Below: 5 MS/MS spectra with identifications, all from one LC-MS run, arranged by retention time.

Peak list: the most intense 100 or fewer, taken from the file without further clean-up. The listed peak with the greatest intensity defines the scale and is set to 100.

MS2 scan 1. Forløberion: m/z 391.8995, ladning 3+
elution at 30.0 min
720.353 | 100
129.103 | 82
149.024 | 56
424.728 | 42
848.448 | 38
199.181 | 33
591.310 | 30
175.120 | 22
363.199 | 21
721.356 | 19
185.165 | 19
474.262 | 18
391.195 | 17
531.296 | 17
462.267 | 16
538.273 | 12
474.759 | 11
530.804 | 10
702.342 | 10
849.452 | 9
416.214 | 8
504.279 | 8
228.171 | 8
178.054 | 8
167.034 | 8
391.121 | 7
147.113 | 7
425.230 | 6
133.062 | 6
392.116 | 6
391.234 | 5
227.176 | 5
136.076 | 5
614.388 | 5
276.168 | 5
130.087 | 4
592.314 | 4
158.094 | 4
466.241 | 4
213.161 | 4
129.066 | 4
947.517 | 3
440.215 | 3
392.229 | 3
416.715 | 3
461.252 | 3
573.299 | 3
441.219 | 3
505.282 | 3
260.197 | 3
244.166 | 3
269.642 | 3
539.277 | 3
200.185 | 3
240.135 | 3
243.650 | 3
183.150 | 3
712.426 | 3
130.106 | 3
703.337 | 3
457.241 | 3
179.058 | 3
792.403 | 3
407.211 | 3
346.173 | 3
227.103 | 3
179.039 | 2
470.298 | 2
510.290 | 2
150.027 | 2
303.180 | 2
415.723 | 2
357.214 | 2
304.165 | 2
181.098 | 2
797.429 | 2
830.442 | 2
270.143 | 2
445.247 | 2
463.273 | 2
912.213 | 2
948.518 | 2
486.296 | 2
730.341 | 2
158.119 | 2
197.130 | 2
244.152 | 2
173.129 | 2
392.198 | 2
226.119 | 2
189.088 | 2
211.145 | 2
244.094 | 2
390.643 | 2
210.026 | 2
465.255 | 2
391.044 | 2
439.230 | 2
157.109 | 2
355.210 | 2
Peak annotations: 175.12 is y1 +R; 276.17 is y2 +T; 363.20 is y3 +S; 462.27 is y4 +V; 591.31 is y5 +E; 720.35 is y6 +E; 848.45 is y7 +K; 424.73 is y7²⁺; 947.52 is y8 +V; 474.26 is y8²⁺; 530.80 is y9²⁺ +I; 227.18 is b2 +II; 712.43 is b6; 157.11 is y1-H2O; 158.09 is y1-NH3; 346.17 is y3-NH3; 573.30 is y5-H2O; 702.34 is y6-H2O; 830.44 is y7-H2O; 415.72 is y7-H2O²⁺; 416.21 is y7-NH3²⁺; 465.26 is y8-H2O²⁺; 199.18 is a2; 185.17 is int IV-CO; 189.09 is int ST; 213.16 is int IV; 228.17 is int VK; 357.21 is int VKE; 470.30 is int IVKE; 200.19 is a2 M+1; 416.72 is y7-NH3²⁺ M+1; 425.23 is y7²⁺ M+1; 463.27 is y4 M+1; 592.31 is y5 M+1; 721.36 is y6 M+1; 849.45 is y7 M+1; 948.52 is y8 M+1
Candidates, best first: {"IIVKEEVSTR": 0.99}
Elemental formula: C51H92N14O17 | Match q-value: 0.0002 | Protein: Uncharacterized protein (CHLRE_10g452450v5, A0A2K3DB95) | Organism: Chlamydomonas reinhardtii

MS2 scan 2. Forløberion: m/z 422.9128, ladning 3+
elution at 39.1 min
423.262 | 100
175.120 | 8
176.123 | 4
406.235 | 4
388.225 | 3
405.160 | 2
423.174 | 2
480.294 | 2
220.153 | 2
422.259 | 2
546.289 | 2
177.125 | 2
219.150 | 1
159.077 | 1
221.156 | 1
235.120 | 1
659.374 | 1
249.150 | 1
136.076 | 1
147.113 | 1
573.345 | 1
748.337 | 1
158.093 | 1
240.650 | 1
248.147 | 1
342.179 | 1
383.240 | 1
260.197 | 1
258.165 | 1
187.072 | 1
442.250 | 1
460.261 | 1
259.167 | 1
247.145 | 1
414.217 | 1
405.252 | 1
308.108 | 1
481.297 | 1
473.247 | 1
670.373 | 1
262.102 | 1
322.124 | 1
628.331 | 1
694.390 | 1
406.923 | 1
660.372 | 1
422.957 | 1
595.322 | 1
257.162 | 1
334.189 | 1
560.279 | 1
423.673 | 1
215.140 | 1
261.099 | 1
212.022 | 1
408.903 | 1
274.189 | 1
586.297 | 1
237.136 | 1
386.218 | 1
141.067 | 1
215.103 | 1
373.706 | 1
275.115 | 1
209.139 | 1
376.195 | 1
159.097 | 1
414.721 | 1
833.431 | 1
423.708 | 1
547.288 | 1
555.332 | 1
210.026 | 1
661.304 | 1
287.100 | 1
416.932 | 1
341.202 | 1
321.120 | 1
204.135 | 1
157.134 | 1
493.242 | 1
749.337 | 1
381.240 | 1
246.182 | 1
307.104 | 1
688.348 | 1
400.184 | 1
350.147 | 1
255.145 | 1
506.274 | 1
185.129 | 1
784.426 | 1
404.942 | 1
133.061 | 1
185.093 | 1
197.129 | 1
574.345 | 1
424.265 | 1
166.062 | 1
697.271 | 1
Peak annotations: 147.11 is y1 +K; 246.18 is y2 +V; 383.24 is y3 +H; 480.29 is y4 +P; 240.65 is y4²⁺; 595.32 is y5 +D; 694.39 is y6 +V; 460.26 is b4; 573.35 is b5 +I; 341.20 is b3-H2O; 442.25 is b4-H2O; 555.33 is b5-H2O; 481.30 is y4 M+1; 574.35 is b5 M+1
Candidates, best first: {"KMVTIVDPHVK": 0.99}
Elemental formula: C57H99N15O15S | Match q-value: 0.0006 | Protein: Glucosidase II subunit alpha (CHLRE_03g190500v5, A0A2K3DYA8) | Organism: Chlamydomonas reinhardtii

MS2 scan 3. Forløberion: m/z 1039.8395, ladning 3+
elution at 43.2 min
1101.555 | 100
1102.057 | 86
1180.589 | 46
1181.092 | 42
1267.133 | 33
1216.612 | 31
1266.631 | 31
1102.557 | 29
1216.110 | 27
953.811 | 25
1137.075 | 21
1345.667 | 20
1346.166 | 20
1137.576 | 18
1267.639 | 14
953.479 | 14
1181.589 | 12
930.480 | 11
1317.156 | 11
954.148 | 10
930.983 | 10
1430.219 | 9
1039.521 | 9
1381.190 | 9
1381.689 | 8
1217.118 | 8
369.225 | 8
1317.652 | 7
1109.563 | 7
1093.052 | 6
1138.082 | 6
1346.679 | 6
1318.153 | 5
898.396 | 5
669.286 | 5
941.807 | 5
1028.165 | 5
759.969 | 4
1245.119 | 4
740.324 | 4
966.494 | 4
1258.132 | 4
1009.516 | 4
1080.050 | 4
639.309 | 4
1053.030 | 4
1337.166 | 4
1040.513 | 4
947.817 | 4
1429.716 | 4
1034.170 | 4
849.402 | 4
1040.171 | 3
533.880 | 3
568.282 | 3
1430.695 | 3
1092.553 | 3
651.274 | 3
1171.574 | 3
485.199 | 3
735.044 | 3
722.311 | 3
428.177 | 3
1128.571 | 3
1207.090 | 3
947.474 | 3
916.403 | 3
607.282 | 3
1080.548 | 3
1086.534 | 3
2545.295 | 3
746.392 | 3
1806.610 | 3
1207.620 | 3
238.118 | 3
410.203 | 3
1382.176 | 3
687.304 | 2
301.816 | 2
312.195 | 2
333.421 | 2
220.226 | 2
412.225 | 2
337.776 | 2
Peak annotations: 369.23 is y3 +PPR; 930.48 is y18²⁺; 1009.52 is y20²⁺ +SA; 1053.03 is y21²⁺ +S; 1101.56 is y22²⁺ +P; 1137.08 is y23²⁺ +A; 1180.59 is y24²⁺ +S; 1216.11 is y25²⁺ +A; 1266.63 is y26²⁺ +T; 1317.16 is y27²⁺ +T; 1345.67 is y28²⁺ +G; 1381.19 is y29²⁺ +A; 1429.72 is y30²⁺ +P; 953.48 is y30³⁺; 428.18 is b5; 485.20 is b6 +G; 916.40 is b11; 1092.55 is y22-H2O²⁺; 1093.05 is y22-NH3²⁺; 1128.57 is y23-NH3²⁺; 1171.57 is y24-H2O²⁺; 1258.13 is y26-NH3²⁺; 1337.17 is y28-NH3²⁺; 669.29 is b8-H2O; 740.32 is b9-H2O; 898.40 is b11-H2O; 1034.17 is p-NH3³⁺; 312.20 is int TPL; 930.98 is y18²⁺ M+1; 953.81 is y30³⁺ M+1; 954.15 is y30³⁺ M+2; 1102.06 is y22²⁺ M+1; 1102.56 is y22²⁺ M+2; 1137.58 is y23²⁺ M+1; 1138.08 is y23²⁺ M+2; 1181.09 is y24²⁺ M+1; 1181.59 is y24²⁺ M+2; 1216.61 is y25²⁺ M+1; 1217.12 is y25²⁺ M+2; 1267.13 is y26²⁺ M+1; 1267.64 is y26²⁺ M+2; 1317.65 is y27²⁺ M+1; 1318.15 is y27²⁺ M+2; 1346.17 is y28²⁺ M+1; 1346.68 is y28²⁺ M+2; 1381.69 is y29²⁺ M+1; 1430.22 is y30²⁺ M+1
Candidates, best first: {"GDSPAGTTASAPSSAPSSSSTTTTSSTPLRPPR": 0.90}
Elemental formula: C126H209N39O53 | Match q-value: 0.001 | Protein: FAD-binding domain-containing protein (CHLRE_02g095141v5, A0A2K3E1U9) | Organism: Chlamydomonas reinhardtii

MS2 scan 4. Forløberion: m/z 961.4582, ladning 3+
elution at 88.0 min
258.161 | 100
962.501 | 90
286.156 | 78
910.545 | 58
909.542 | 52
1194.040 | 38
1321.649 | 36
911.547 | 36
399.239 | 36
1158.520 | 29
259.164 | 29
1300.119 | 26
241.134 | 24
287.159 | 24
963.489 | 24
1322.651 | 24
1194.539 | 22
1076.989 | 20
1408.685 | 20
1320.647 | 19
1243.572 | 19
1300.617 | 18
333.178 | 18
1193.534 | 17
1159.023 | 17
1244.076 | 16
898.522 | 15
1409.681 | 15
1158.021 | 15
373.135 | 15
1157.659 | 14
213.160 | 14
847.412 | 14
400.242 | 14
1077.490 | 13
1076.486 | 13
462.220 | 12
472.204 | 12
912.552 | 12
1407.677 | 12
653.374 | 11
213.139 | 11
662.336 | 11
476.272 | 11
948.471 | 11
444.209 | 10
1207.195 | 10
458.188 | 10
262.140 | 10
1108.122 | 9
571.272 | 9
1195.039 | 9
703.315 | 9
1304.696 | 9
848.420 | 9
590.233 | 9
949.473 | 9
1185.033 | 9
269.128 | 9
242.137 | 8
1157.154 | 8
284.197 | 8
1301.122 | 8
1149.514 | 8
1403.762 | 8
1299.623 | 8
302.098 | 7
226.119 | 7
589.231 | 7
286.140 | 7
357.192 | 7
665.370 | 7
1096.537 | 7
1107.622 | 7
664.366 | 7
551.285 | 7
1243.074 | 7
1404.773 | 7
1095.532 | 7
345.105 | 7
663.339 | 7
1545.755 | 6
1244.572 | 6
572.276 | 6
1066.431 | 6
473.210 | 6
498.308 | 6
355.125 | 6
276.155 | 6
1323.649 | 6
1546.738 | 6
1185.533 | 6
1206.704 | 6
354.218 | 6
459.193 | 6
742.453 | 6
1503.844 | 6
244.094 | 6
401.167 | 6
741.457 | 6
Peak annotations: 262.14 is y2 +DK; 333.18 is y3 +A; 462.22 is y4 +E; 662.34 is y6 +SL; 847.41 is y8 +GQ; 948.47 is y9 +T; 1095.53 is y10 +F; 1320.65 is y12 +PQ; 1407.68 is y13 +S; 286.16 is b2 +WV; 399.24 is b3 +L; 498.31 is b4 +V; 444.21 is y4-H2O; 258.16 is a2; 284.20 is int LVA; 302.10 is int EGD; 259.16 is a2 M+1; 287.16 is b2 M+1; 400.24 is b3 M+1; 663.34 is y6 M+1; 848.42 is y8 M+1; 949.47 is y9 M+1; 1096.54 is y10 M+1; 1408.69 is y13 M+1; 1409.68 is y13 M+2
Candidates, best first: {"WVLVAYGTEGDFHSPQFTGQSLEADK": 0.90}
Elemental formula: C131H188N32O42 | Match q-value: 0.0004 | Protein: Ferroxidase-like protein (FOX1, Q8LL91) | Organism: Chlamydomonas reinhardtii

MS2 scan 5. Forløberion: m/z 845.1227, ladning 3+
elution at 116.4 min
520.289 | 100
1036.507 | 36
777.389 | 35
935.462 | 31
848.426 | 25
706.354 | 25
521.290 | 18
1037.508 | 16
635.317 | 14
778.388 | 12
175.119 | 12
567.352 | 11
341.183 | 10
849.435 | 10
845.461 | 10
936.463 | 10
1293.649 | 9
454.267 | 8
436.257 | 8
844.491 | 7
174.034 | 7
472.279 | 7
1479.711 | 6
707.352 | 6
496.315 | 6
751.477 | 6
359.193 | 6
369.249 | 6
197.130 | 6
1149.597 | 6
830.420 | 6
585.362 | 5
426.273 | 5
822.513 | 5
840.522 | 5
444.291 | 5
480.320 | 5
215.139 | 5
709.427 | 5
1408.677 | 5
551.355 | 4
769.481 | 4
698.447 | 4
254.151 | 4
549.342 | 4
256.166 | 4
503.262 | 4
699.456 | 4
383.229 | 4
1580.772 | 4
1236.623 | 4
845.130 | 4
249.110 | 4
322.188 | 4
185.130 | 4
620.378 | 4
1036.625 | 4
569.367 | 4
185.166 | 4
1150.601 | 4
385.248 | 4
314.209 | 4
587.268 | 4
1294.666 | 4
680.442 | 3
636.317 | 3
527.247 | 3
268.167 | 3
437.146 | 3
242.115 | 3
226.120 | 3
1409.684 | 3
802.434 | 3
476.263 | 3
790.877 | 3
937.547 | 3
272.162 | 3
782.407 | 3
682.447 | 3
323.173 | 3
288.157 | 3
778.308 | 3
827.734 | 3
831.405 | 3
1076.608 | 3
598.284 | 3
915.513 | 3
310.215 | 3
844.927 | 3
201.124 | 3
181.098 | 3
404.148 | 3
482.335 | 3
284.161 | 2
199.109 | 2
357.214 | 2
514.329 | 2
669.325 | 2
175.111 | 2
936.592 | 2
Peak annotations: 175.12 is y1 +R; 322.19 is y2 +F; 520.29 is y4 +PT; 635.32 is y5 +D; 706.35 is y6 +A; 777.39 is y7 +A; 848.43 is y8 +A; 935.46 is y9 +S; 1036.51 is y10 +T; 1149.60 is y11 +L; 1236.62 is y12 +S; 1293.65 is y13 +G; 1408.68 is y14 +D; 1479.71 is y15 +A; 1580.77 is y16 +T; 790.88 is y16²⁺; 272.16 is b3 +ASL; 359.19 is b4 +S; 472.28 is b5 +I; 585.36 is b6 +L; 698.45 is b7 +L; 769.48 is b8 +A; 840.52 is b9 +A; 503.26 is y4-NH3; 830.42 is y8-H2O; 831.41 is y8-NH3; 254.15 is b3-H2O; 341.18 is b4-H2O; 454.27 is b5-H2O; 567.35 is b6-H2O; 680.44 is b7-H2O; 751.48 is b8-H2O; 822.51 is b9-H2O; 845.13 is p³⁺; 181.10 is int PT-H2O; 185.13 is int LA; 197.13 is int LT-H2O; 199.11 is int PT; 201.12 is int SL; 215.14 is int LT; 256.17 is int LAA; 288.16 is int SLS; 314.21 is int LSI; 357.21 is int AALT; 369.25 is int LLAA; 521.29 is y4 M+1; 636.32 is y5 M+1; 707.35 is y6 M+1; 778.39 is y7 M+1; 845.46 is p³⁺ M+1; 849.44 is y8 M+1; 936.46 is y9 M+1; 1037.51 is y10 M+1; 1150.60 is y11 M+1; 1409.68 is y14 M+1
Candidates, best first: {"ASLSILLAALTADGSLTSAAADPTFR": 0.99}
Elemental formula: C111H185N29O38 | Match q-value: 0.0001 | Protein: FAS1 domain-containing protein (CHLRE_12g492600v5, A8JDR9) | Organism: Chlamydomonas reinhardtii

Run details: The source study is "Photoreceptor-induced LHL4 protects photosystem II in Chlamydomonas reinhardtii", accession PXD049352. The sample comes from Chlamydomonas reinhardtii. The study examines how the LHC-like protein LHL4, induced by UV-B and blue light photoreceptor signalling in Chlamydomonas reinhardtii, protects photosystem II under light stress. Crosslinking mass spectrometry was applied to LHL4-containing blue native gel bands from thylakoids to map its interaction with monomeric photosystem II core complexes. Enzyme: trypsin. Data acquired on Orbitrap Exploris 480.